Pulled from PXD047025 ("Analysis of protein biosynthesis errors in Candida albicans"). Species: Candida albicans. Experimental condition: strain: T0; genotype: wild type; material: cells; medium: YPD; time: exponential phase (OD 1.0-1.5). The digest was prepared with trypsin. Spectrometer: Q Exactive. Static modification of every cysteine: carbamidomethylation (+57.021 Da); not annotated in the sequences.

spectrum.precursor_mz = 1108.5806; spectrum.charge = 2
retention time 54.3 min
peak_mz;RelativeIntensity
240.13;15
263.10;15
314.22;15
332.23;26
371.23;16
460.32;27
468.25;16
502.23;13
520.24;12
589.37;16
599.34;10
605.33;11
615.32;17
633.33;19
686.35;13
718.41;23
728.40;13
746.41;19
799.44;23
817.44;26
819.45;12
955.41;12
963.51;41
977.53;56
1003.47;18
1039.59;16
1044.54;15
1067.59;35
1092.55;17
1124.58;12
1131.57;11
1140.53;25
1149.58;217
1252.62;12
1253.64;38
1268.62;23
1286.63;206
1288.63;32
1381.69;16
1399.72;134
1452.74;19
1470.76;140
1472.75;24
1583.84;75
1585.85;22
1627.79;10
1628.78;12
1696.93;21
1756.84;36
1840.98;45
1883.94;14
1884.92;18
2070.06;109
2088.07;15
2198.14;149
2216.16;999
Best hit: FDLGSLLALHGEGSTEEKGKK [near certain]
Modified residues: none
Precursor mass error: -0.8 ppm
Matched intensity: 86%
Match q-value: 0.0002
Precursor neutral mass: 2215.147 Da
Assignments:
m/z 332.23: y3
m/z 460.32: y4
m/z 589.37: y5
m/z 718.41: y6
m/z 819.45: y7
m/z 963.51: y9
m/z 1092.55: y10
m/z 1149.58: y11
m/z 1286.63: y12
m/z 1399.72: y13
m/z 1470.76: y14
m/z 1583.84: y15
m/z 1696.93: y16
m/z 1840.98: y18
m/z 977.53: y19++
m/z 263.10: b2
m/z 520.24: b5
m/z 633.33: b6
m/z 746.41: b7
m/z 817.44: b8
m/z 1067.59: b10
m/z 1253.64: b12
m/z 1627.79: b16
m/z 1756.84: b17
m/z 1884.92: b18
m/z 2070.06: b20
m/z 314.22: y3-H2O
m/z 1131.57: y11-H2O
m/z 1268.62: y12-H2O
m/z 1381.69: y13-H2O
m/z 1452.74: y14-H2O
m/z 502.23: b5-H2O
m/z 615.32: b6-H2O
m/z 728.40: b7-H2O
m/z 799.44: b8-H2O
m/z 605.33: a6
m/z 1039.59: a10
m/z 2216.16: parent
m/z 371.23: int(LGSL)
m/z 1628.78: b16 M+1